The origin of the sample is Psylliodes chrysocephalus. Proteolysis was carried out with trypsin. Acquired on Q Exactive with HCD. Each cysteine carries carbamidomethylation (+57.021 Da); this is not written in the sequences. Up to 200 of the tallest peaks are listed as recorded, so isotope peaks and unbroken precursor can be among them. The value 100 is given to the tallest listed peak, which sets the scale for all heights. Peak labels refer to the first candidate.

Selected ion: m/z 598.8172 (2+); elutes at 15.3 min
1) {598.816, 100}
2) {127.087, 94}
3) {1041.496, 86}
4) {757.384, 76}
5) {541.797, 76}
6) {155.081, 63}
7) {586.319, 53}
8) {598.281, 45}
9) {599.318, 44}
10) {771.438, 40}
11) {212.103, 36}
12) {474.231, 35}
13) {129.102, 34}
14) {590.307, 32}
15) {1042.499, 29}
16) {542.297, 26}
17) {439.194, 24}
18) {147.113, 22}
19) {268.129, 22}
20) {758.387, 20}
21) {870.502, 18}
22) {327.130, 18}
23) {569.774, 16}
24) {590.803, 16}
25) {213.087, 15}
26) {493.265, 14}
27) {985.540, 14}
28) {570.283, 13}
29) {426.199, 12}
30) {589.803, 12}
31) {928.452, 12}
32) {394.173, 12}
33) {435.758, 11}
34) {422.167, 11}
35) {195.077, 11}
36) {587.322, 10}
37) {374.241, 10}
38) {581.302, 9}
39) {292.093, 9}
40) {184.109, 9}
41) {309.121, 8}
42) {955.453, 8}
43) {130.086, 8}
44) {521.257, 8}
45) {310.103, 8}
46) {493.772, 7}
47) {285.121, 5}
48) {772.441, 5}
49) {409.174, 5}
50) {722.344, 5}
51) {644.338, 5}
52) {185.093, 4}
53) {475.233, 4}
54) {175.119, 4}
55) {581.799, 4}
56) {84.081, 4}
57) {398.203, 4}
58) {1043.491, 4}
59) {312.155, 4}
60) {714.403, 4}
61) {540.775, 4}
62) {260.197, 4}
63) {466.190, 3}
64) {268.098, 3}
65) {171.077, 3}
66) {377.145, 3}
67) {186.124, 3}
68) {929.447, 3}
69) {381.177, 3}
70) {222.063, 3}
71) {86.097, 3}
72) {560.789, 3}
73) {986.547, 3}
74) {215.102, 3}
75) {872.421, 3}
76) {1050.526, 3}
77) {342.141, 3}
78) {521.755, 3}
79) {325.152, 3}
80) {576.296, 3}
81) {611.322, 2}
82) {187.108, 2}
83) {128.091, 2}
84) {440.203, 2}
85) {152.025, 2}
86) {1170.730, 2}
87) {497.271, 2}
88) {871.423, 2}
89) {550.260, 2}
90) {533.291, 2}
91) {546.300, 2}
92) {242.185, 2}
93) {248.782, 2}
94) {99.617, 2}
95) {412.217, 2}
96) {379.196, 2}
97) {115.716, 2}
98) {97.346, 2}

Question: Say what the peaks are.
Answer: 147.113 is y1+ +K; 260.197 is y2+ +L; 374.241 is y3+ +N; 586.319 is y5+ +PD; 714.403 is y6+ +K; 771.438 is y7+ +G; 870.502 is y8+ +V; 435.758 is y8++; 985.540 is y9+ +D; 493.265 is y9++; 541.797 is y10++ +P; 212.103 is b2+ +NP; 327.130 is b3+ +D; 426.199 is b4+ +V; 611.322 is b6+ +GK; 1050.526 is b10+; 129.102 is y1-H2O+; 130.086 is y1-NH3+; 242.185 is y2-H2O+; 533.291 is y10-NH3++; 195.077 is b2-NH3+; 309.121 is b3-H2O+; 310.103 is b3-NH3+; 409.174 is b4-NH3+; 466.190 is b5-NH3+; 184.109 is a2+; 398.203 is a4+; 589.803 is precursor-H2O++; 590.307 is precursor-NH3++; 598.816 is precursor++; 185.093 is int PD-CO; 186.124 is int GK; 187.108 is int DV-CO; 213.087 is int PD; 215.102 is int DV; 312.155 is int PDV; 497.271 is int PDVGK; 84.081 is immonium K-NH3; 86.097 is immonium L/I; 493.772 is y9++ 13C; 542.297 is y10++ 13C; 587.322 is y5+ 13C; 599.318 is precursor++ 13C; 772.441 is y7+ 13C; 986.547 is y9+ 13C

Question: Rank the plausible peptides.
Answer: NPDVGKPDNLK
Certainty: confident
Other possibilities: none in contention

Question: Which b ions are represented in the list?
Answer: b2, b3, b4, b6 and b10.

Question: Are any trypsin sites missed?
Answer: No.